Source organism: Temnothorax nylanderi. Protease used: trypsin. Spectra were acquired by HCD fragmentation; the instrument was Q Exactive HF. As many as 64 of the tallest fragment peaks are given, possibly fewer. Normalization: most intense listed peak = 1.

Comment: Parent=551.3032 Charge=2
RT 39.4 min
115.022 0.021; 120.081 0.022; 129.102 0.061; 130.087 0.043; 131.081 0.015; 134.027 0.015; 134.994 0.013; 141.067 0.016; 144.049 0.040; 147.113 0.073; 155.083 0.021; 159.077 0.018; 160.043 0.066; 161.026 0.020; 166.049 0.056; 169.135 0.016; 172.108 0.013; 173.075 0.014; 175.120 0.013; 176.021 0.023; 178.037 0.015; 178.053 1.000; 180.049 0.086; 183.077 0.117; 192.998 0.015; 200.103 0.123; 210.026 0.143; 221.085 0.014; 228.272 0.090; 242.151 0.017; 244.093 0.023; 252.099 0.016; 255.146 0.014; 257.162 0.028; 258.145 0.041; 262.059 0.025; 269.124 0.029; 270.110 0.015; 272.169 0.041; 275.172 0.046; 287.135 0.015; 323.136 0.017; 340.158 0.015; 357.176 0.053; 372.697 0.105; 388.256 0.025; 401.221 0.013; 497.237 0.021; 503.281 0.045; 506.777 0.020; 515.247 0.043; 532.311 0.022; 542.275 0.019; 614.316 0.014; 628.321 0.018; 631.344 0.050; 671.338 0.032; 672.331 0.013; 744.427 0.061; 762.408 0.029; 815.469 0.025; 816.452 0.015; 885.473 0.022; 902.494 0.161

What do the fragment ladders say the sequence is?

For the precursor at m/z 551.3032 in charge state 2+, the neutral mass is 1100.592 Da.

Here is the y series, read from the C-terminus and starting from water plus a proton (19.018):
y1 147.113: +128.095 = K
y2 275.172: +128.059 = Q
y3 388.256: +113.084 = L/I
y4 503.281: +115.025 = D
y5 631.344: +128.063 = Q
y6 744.427: +113.083 = L/I
y7 815.469: +71.042 = A
y8 902.494: +87.025 = S
The gap from the last y ion to the whole peptide (MH+) is 199.11, which corresponds to possibly A + Q

b fragments, read from the N-terminus, starting with one proton (1.007):
b2 200.103: +199.096 = possibly A + Q
b3 287.135: +87.032 = S

These steps get as far as <gap 199.096>SALQDLQK, leaving the gaps open. L stands for leucine or isoleucine, which have the same mass.

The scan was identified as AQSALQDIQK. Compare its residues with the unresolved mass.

AQ accounts for the 199.096 gap (calc. 199.096).
Calculated mass 1100.583 Da; observed 1100.592 Da.

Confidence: 90%
Annotation: 147.113 (y1), 275.172 (y2), 388.256 (y3), 503.281 (y4), 631.344 (y5), 744.427 (y6), 815.469 (y7), 902.494 (y8), 200.103 (b2), 287.135 (b3), 129.102 (y1-18), 130.087 (y1-17), 257.162 (y2-18), 258.145 (y2-17), 614.316 (y5-17), 885.473 (y8-17), 506.777 (y9-18^2), 183.077 (b2-17), 269.124 (b3-18), 270.110 (b3-17), 340.158 (b4-18), 172.108 (a2), 357.176 (internal-LQD)